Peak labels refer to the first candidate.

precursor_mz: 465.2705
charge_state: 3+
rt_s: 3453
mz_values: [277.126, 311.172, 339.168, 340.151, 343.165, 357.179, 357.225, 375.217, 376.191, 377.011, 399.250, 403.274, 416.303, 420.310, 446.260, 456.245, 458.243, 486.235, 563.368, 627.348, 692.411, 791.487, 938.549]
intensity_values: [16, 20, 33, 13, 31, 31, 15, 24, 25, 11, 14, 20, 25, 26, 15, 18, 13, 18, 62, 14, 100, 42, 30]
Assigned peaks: 416.30 (y3); 563.37 (y4); 692.41 (y5); 791.49 (y6); 938.55 (y7); 343.17 (b3); 456.25 (b4); 339.17 (internal ENI-H2O); 357.18 (internal ENI); 376.19 (internal FVE)
Peptide call: VENIFVEFLKR
How sure: confident
Modifications: none; Error: +9.4 ppm; Matched intensity: 64%; Cleavages seen: 6 of 10; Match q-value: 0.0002; Protein match: DNA replication licensing factor MCM6 (LOC123427729, M0UEL1); Residues: 16-26; Protein's organism: Hordeum vulgare; Observed mass: 1392.790 Da

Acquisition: The sample comes from Hordeum vulgare. The sample: strain: Morex. Cleavage enzyme: trypsin. Acquisition was done on maXis.